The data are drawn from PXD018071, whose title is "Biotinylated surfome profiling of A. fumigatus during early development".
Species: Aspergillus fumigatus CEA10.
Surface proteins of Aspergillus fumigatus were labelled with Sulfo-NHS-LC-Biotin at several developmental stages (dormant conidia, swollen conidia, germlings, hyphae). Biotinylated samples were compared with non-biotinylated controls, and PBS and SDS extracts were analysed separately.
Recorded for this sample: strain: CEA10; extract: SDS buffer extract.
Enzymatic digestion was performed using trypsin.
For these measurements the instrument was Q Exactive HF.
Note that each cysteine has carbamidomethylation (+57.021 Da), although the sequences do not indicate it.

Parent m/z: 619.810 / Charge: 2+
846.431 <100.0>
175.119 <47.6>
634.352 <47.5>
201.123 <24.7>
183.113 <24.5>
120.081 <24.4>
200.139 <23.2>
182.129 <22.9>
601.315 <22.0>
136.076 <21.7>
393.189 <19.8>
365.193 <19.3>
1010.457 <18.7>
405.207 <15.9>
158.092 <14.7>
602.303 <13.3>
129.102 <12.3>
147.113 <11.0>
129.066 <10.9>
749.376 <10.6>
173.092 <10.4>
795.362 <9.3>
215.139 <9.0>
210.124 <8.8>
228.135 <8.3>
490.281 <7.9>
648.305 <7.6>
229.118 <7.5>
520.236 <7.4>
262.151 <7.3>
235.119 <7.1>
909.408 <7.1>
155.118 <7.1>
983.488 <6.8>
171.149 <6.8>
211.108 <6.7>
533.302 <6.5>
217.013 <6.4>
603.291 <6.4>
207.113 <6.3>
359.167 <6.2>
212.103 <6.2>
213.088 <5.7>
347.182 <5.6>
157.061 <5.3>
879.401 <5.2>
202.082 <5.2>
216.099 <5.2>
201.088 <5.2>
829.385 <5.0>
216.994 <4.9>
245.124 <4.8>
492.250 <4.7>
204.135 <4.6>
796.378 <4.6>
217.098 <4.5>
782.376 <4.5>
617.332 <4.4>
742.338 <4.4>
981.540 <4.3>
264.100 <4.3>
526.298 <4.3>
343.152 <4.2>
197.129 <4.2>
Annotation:
y1 +R: 175.119
y5: 533.302
y6 +T: 634.352
y7 +D: 749.376
y8 +P: 846.431
y9 +H: 983.488
y9++: 492.250
b1 +[Formyl]-Q: 157.061
b3 +VH: 393.189
y1-NH3: 158.092
y6-NH3: 617.332
a1: 129.066
a2: 228.135
a3: 365.193
Top candidate: [Formyl]-QVHPDTGISTR
Probability correct: 90%
Could also be: none
Calculated monoisotopic mass: 1237.6051 Da
Share of listed intensity explained: 40%
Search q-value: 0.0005
Protein match: Histone H2B (htb1, Q4WWC5)
Protein positions: 61-71
Neutral mass: 1237.605 Da